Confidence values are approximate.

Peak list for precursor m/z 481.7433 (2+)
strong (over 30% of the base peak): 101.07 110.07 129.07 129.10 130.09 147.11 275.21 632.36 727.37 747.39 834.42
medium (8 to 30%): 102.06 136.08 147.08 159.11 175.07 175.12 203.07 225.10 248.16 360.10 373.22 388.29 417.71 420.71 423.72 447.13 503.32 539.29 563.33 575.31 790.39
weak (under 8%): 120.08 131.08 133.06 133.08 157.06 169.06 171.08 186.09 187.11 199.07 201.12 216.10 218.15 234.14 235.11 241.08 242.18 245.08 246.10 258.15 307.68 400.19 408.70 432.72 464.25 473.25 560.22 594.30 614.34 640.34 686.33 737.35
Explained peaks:
- 101.07: a2
- 102.06: imm(E)
- 129.07: b2
- 129.10: y1-H2O
- 130.09: y1-NH3
- 147.11: y1
- 175.07: internal SD-CO
- 203.07: internal SD
- 216.10: b3
- 242.18: internal LK
- 245.08: internal DE
- 275.21: y2
- 307.68: y5-H2O++
- 360.10: internal DED
- 388.29: y3
- 408.70: y7-H2O++
- 417.71: y7++
- 447.13: internal SDED
- 503.32: y4
- 614.34: y5-H2O
- 632.36: y5
- 747.39: y6
- 834.42: y7
First choice: GASDEDLKK
Chance of being right: 50%
Other contenders: GASDEDIKK (confidence 50%)
Precursor neutral mass: 961.472 Da

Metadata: The sample was taken from Homo sapiens. Experimental condition: material: cell lysate; extract: anti-vimentin immunoprecipitation. Protein digestion was performed with trypsin. Instrument used: Q Exactive HF. Fragmentation used: HCD.